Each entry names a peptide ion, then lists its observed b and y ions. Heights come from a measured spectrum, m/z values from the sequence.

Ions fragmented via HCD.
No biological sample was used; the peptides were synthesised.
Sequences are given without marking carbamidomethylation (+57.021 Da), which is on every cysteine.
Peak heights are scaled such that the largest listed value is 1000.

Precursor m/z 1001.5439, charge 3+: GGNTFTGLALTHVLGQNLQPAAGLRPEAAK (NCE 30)
m=147.113;h=75 <y1>|m=229.093;h=85 <b3>|m=330.141;h=168 <b4>|m=477.209;h=51 <b5>|m=540.812;h=362 <y11^2>|m=578.257;h=46 <b6>|m=748.362;h=46 <b8>|m=810.944;h=60 <y16^2>|m=841.489;h=128 <y8>|m=867.487;h=77 <y17^2>
m=897.979;h=77 <b18^2>|m=912.526;h=67 <y9>|m=917.021;h=47 <y18^2>|m=985.550;h=106 <y19^2>|m=1036.074;h=122 <y20^2>|m=1080.616;h=1000 <y11>|m=1092.616;h=176 <y21^2>|m=1128.135;h=179 <y22^2>|m=1184.677;h=76 <y23^2>|m=1208.675;h=135 <y12>
m=1213.187;h=265 <y24^2>|m=1263.711;h=338 <y25^2>|m=1337.245;h=209 <y26^2>|m=1382.743;h=93 <b14>

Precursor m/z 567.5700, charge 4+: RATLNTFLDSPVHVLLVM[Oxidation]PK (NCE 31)
m=147.113;h=46 <y1>|m=228.146;h=32 <b2>|m=244.166;h=403 <y2>|m=278.664;h=46 <b5^2>|m=329.188;h=310 <b6^2>|m=329.193;h=310 <b3>|m=391.201;h=139 <y3>|m=442.277;h=312 <b4>|m=476.786;h=292 <y8^2>|m=490.269;h=86 <y4>
m=526.320;h=43 <y9^2>|m=556.320;h=683 <b5>|m=574.847;h=355 <y10^2>|m=603.353;h=127 <y5>|m=618.363;h=563 <y11^2>|m=657.368;h=1000 <b6>|m=675.876;h=892 <y12^2>|m=716.438;h=275 <y6>|m=732.418;h=975 <y13^2>|m=804.436;h=402 <b7>
m=805.952;h=200 <y14^2>|m=815.506;h=182 <y7>|m=856.476;h=29 <y15^2>|m=952.565;h=114 <y8>|m=1051.633;h=28 <y9>|m=1148.686;h=32 <y10>|m=1235.718;h=12 <y11>

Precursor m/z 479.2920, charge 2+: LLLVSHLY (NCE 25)
m=182.081;h=18 <y1>|m=227.175;h=521 <b2>|m=295.165;h=15 <y2>|m=332.213;h=3 <b6^2>|m=340.259;h=80 <b3>|m=366.208;h=55 <y6^2>|m=388.755;h=3 <b7^2>|m=422.750;h=23 <y7^2>|m=432.224;h=61 <y3>|m=439.328;h=11 <b4>
m=519.256;h=183 <y4>|m=618.325;h=281 <y5>|m=663.419;h=26 <b6>|m=731.409;h=1000 <y6>|m=776.503;h=10 <b7>|m=844.493;h=123 <y7>

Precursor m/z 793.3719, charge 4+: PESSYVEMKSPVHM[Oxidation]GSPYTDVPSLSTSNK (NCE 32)
m=147.113;h=32 <y1>|m=227.103;h=189 <b2>|m=261.156;h=45 <y2>|m=314.135;h=79 <b3>|m=348.188;h=66 <y3>|m=401.167;h=42 <b4>|m=417.222;h=585 <y8^2>|m=449.235;h=75 <y4>|m=466.756;h=24 <y9^2>|m=526.242;h=8 <b9^2>
m=536.267;h=169 <y5>|m=540.246;h=12 <b14^3>|m=559.253;h=9 <b15^3>|m=564.230;h=74 <b5>|m=569.758;h=19 <b10^2>|m=588.264;h=51 <b16^3>|m=618.284;h=10 <b11^2>|m=620.615;h=16 <b17^3>|m=649.352;h=127 <y6>|m=663.298;h=80 <b6>
m=667.818;h=8 <b12^2>|m=674.969;h=28 <b18^3>|m=704.851;h=11 <y13^2>|m=707.337;h=7 <y20^3>|m=708.652;h=10 <b19^3>|m=736.384;h=258 <y7>|m=746.994;h=152 <b20^3>|m=748.367;h=10 <y14^2>|m=792.341;h=82 <b7>|m=793.716;h=51 <y22^3>
m=809.866;h=17 <b14^2>|m=833.436;h=1000 <y8>|m=838.376;h=27 <b15^2>|m=841.379;h=23 <b23^3>|m=850.396;h=24 <y16^2>|m=881.892;h=76 <b16^2>|m=923.382;h=35 <b8>|m=932.505;h=49 <y9>|m=1011.950;h=25 <b18^2>|m=1047.532;h=53 <y10>
m=1051.476;h=35 <b9>|m=1119.988;h=165 <b20^2>|m=1138.509;h=45 <b10>|m=1148.579;h=32 <y11>|m=1169.522;h=30 <b21^2>|m=1334.630;h=18 <b12>|m=1408.695;h=20 <y13>|m=1471.689;h=14 <b13>|m=1675.745;h=12 <b15>